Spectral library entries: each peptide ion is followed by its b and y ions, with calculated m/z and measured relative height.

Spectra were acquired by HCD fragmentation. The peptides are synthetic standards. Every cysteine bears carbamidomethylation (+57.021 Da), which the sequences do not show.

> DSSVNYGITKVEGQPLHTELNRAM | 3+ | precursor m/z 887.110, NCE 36
834.414   1000 y7+
1181.609   818 y10+
971.473   697 y8+
486.240   515 y8++
912.475   424 y16++
733.366   409 y6+
997.528   409 y18++
591.308   348 y10++
290.098   333 b3+
604.324   318 y5+
797.904   258 y14++
861.951   242 y15++
1136.081   212 y20++
203.066   197 b2+
1366.690   197 y12+
389.167   167 b4+
491.239   167 y4+
1079.060   167 y19++
503.210   151 b5+
748.370   136 y13++
1084.557   136 y9+
1495.732   121 y13+
666.273   106 b6+
683.848   106 y12++
913.458   106 b17++
739.860   91 b14++
969.017   91 y17++
1164.589   91 b11+
377.197   76 y3+
221.095   61 y2+
542.782   45 y9++
1309.668   45 y11+
150.058   30 y1+
723.294   30 b7+
1478.712   30 b14+

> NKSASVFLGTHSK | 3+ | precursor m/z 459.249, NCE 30
529.273   1000 y5+
642.357   540 y6+
587.315   490 b6+
734.383   300 b7+
789.425   240 y7+
488.246   170 b5+
371.204   120 y3+
321.682   100 y6++
472.251   100 y4+
631.349   90 y12++
234.145   70 y2+
395.216   70 y7++
265.140   40 y5++
401.214   40 b4+
567.301   30 y11++
147.113   20 y1+
330.177   20 b3+
523.785   20 y10++
975.526   20 y9+
888.494   10 y8+

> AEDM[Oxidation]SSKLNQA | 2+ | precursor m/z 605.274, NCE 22
560.751   1000 b10++
505.235   710 y9++
992.435   520 b9+
201.087   310 b2+
1009.462   300 y9+
218.114   270 y2+
747.400   260 y7+
496.721   250 b9++
878.392   250 b8+
316.114   150 b3+
463.149   150 b4+
660.367   150 y6+
332.156   120 y3+
765.308   110 b7+
894.435   110 y8+
445.241   80 y4+
569.756   80 y10++
637.213   80 b6+
550.181   60 b5+
447.721   20 y8++